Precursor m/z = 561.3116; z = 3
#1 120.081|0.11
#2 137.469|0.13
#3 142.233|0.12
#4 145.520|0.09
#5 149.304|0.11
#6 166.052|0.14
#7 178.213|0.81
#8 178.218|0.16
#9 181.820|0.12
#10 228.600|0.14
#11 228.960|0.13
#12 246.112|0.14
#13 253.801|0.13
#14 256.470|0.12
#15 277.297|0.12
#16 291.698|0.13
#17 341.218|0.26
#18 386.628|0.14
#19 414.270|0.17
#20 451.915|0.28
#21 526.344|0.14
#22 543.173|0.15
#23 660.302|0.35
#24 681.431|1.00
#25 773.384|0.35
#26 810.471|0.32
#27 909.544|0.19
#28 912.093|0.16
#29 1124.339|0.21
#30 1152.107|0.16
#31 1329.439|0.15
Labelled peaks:
ion	m/z
y4	414.27
y7 +PLG	681.43
y7++	341.22
y8 +E	810.47
y9 +V	909.54
b6	660.30
b7 +L	773.38
Putative IDs:
1) M(+15.99)GLVDQLVEPLGPGLK (probable)
PTMs: oxidation on M1
Elemental formula: C75H128N18O23S
Calculated monoisotopic mass: 1680.9120 Da
Share of listed intensity explained: 39%
Bond coverage: 5 of 15
Source protein: Trifunctional enzyme subunit alpha, mitochondrial (HADHA, P40939)
Protein's organism: Homo sapiens
Measured neutral mass: 1680.913 Da
Residues the ladder does not order: M1-Q6, P10-G12, P13-K16

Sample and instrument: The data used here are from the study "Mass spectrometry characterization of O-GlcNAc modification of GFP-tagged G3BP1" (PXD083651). Species in the dataset: Homo sapiens and Rattus norvegicus. Conditions of this sample: strain: H9c2; material: cardiomyoblast cells, GFP-Trap eluate gel band; genotype: overexpression of human EGFP-G3BP1 (adenovirus); dose: MOI 50; time: 24 h after transduction; medium: DMEM with 10% fetal bovine serum; extract: GFP-Trap pull-down, in-gel trypsin digest; fraction: gel bands a-b (~79 kDa doublet). The digestion used trypsin. Fragment spectra were generated by HCD and measured on Orbitrap Fusion Lumos.